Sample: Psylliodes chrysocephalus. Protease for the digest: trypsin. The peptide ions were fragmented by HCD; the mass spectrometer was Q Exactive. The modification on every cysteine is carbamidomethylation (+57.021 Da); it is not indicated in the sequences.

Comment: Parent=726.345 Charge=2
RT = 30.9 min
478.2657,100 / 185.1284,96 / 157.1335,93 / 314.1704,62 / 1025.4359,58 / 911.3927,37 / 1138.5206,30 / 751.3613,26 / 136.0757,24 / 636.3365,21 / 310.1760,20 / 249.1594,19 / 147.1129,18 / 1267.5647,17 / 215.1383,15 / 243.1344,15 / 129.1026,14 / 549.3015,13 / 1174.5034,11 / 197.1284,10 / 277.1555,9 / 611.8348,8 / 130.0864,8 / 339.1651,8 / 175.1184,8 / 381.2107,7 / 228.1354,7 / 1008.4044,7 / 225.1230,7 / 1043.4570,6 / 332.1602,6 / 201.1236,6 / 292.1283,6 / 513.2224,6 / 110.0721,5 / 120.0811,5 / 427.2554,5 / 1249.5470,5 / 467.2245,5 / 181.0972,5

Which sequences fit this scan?
- ALELNCDSAPAYK - 99%

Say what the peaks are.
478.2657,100 y4 / 185.1284,96 b2 / 157.1335,93 a2 / 314.1704,62 b3 / 1025.4359,58 y9 / 911.3927,37 y8 / 1138.5206,30 y10 / 751.3613,26 y7 / 136.0757,24 immonium Y / 636.3365,21 y6 / 310.1760,20 y2 / 249.1594,19 n/a / 147.1129,18 y1 / 1267.5647,17 y11 / 215.1383,15 internal-LE-CO / 243.1344,15 internal-LE / 129.1026,14 y1-H2O / 549.3015,13 y5 / 1174.5034,11 n/a / 197.1284,10 n/a / 277.1555,9 n/a / 611.8348,8 n/a / 130.0864,8 y1-NH3 / 339.1651,8 n/a / 175.1184,8 n/a / 381.2107,7 y3 / 228.1354,7 internal-LN / 1008.4044,7 y9-NH3 / 225.1230,7 internal-LE-H2O / 1043.4570,6 n/a / 332.1602,6 internal-PAY / 201.1236,6 n/a / 292.1283,6 n/a / 513.2224,6 y9++ / 110.0721,5 n/a / 120.0811,5 n/a / 427.2554,5 b4 / 1249.5470,5 y11-H2O / 467.2245,5 n/a / 181.0972,5 n/a

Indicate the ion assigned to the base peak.
The annotation at m/z 478.2657 is y4, which stands for the last 4 residues (PAYK), charge 1+.

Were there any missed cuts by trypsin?
No.

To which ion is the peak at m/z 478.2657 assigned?
Ion y4 is the peak at m/z 478.2657: the last 4 residues (PAYK), charge 1+.

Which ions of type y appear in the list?
y1, y2, y3, y4, y5, y6, y7, y8, y9, y10 and y11.